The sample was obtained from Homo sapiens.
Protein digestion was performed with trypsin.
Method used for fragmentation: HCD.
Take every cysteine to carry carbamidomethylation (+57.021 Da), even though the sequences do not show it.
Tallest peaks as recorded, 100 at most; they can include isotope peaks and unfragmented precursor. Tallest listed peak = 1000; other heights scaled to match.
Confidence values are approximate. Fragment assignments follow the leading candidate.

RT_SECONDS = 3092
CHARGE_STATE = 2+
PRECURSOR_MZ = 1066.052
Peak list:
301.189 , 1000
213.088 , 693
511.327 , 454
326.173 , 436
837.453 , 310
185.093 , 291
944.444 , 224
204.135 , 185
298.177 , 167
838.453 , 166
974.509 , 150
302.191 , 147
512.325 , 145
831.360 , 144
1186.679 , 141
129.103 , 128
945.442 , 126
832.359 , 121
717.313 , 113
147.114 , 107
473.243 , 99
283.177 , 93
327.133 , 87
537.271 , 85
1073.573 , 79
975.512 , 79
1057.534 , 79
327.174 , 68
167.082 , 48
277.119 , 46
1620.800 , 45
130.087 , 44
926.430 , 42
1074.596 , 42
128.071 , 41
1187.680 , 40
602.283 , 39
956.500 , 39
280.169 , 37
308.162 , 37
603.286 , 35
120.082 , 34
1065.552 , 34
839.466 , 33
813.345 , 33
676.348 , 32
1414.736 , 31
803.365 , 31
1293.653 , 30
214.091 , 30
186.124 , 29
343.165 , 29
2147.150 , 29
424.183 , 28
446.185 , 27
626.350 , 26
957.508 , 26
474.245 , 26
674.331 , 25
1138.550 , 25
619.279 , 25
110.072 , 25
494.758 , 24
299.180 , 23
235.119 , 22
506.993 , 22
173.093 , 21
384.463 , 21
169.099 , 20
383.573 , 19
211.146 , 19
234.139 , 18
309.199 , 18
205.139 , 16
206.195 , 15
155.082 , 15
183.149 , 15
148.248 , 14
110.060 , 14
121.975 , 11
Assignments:
* 147.114 = y1 +K
* 204.135 = y2 +G
* 301.189 = y3 +P
* 511.327 = y5 +PL
* 626.350 = y6 +D
* 837.453 = y8 +PN
* 974.509 = y9 +H
* 1073.573 = y10 +V
* 129.103 = y1-H2O
* 130.087 = y1-NH3
* 186.124 = y2-H2O
* 283.177 = y3-H2O
* 956.500 = y9-H2O
* 1057.534 = prec-NH3++
* 155.082 = internal-PG
* 183.149 = internal-PL-CO
* 185.093 = internal-DP-CO
* 211.146 = internal-PL
* 213.088 = internal-DP
* 235.119 = internal-HP
* 277.119 = internal-FE
* 326.173 = internal-DPL
* 327.133 = internal-PND
* 424.183 = internal-PNDP
* 537.271 = internal-PNDPL
* 110.072 = imm. H
* 120.082 = imm. F
* 205.139 = y2 M+1
* 214.091 = internal-DP M+1
* 302.191 = y3 M+1
* 327.174 = internal-DPL M+1
* 838.453 = y8 M+1
* 957.508 = y9-H2O M+1
* 975.512 = y9 M+1
ID: (ac)-DGIFENNIIVHPNDPLPGK, firm
Modifications: acetylation on the N-terminus
Theoretical neutral mass: 2130.0746 Da
Share of listed intensity explained: 68%
From protein: Zinc finger and BTB domain-containing protein 39 (ZBTB39, O15060)
Observed mass: 2130.089 Da
Residues the ladder does not order: D1-I9, P12-N13, P15-L16